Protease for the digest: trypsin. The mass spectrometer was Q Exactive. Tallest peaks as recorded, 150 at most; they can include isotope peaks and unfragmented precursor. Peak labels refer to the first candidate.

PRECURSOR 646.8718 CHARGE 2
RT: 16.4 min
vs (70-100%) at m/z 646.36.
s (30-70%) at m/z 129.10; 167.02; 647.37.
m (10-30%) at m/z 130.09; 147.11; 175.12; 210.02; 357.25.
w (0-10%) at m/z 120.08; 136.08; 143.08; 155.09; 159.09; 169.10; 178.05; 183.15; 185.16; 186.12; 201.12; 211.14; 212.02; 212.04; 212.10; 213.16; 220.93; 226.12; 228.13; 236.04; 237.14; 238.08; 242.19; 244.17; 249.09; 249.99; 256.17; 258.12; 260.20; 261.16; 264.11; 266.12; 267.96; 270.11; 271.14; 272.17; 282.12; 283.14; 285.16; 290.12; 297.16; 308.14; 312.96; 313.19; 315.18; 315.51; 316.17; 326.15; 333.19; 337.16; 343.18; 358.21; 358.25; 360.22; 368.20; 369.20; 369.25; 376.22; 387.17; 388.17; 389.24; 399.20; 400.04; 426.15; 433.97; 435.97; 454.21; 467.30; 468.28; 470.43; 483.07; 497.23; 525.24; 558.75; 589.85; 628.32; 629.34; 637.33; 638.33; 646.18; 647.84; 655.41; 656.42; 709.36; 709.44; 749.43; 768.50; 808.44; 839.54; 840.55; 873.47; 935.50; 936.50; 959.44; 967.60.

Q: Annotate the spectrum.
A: y1-H2O (129.10); y1-NH3 (130.09); y1 (147.11); y2-H2O (242.19); internal ALA (256.17); y2 (260.20); b3-H2O (308.14); internal QAL (313.19); b3 (326.15); internal HQA (337.16); y3 (357.25); y3+i (358.25); b4 (454.21); y4-H2O (467.30); y4-NH3 (468.28); b5 (525.24); y6 (655.41); y6+i (656.42); b7 (709.36); y7 (768.50); b8 (808.44); y8 (839.54); y9 (967.60)

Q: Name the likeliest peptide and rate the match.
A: {"STHQALAVQPLK": 0.99}

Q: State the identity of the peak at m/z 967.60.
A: Ion y9 is the peak at m/z 967.60: the last 9 residues (QALAVQPLK), charge 1+.

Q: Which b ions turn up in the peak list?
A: b3, b4, b5, b7 and b8.

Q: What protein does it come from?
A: 30S ribosomal protein S9 (MELA_01641, A0A564ZIU8), residues 14 to 25.